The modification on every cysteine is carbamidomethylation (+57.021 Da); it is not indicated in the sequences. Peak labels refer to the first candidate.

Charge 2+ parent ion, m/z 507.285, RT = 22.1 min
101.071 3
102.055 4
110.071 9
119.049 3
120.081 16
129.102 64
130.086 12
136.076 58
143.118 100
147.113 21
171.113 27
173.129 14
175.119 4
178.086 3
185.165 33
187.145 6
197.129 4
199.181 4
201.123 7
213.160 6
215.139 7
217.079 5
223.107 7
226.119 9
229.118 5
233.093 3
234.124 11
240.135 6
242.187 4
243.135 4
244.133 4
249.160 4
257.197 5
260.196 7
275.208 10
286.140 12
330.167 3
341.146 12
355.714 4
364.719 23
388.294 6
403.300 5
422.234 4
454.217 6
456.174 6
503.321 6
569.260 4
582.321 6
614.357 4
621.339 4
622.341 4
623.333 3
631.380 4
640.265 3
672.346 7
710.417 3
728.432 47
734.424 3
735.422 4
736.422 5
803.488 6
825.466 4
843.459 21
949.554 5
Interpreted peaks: imm. Q (101.071) | y1-H2O (129.102) | y1-NH3 (130.086) | a2 (143.118) | y1 (147.113) | b2 (171.113) | internal ID-CO (201.123) | internal PQ (226.119) | internal ID (229.118) | internal LK (242.187) | y2-H2O (257.197) | y2 (275.208) | b3 (286.140) | internal DPQ (341.146) | y6-H2O^2 (355.714) | y6^2 (364.719) | y3 (388.294) | y7^2 (422.234) | internal DPQD (456.174) | y4 (503.321) | y5-NH3 (614.357) | y5 (631.380) | y6-H2O (710.417) | y6 (728.432) | y7 (843.459)
Leading candidate: GIDPQDLKK
Confidence: high, 99%
Molecular formula: C44H76N12O15; Monoisotopic mass: 1012.5553 Da; Backbone bonds with an ion: 7 of 8; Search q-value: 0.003; Protein: Cell division control protein 53 (CDC53, Q12018); Cleavage: one end was not made by the enzyme; Order not shown by the fragments: G1-I2

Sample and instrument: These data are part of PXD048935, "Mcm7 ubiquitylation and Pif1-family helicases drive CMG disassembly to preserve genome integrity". Taxon: Saccharomyces cerevisiae. The study asks which proteins partner with the F-box protein Dia2 of the SCF-Dia2 ubiquitin ligase in budding yeast, and which partners depend on the Dia2 TPR domain. Protein A-tagged Dia2 or Dia2∆TPR was immunoprecipitated from S-phase cell extracts. Controls were TAP tag alone and TAP-tagged Sld5 of the CMG helicase. Experimental condition: strain: W303 background; material: cell extract immunoprecipitate; time: mid S-phase; extract: IgG immunoprecipitation, gel lane cut into 40 slices. Proteins were digested with trypsin. Instrument: Orbitrap Exploris 480.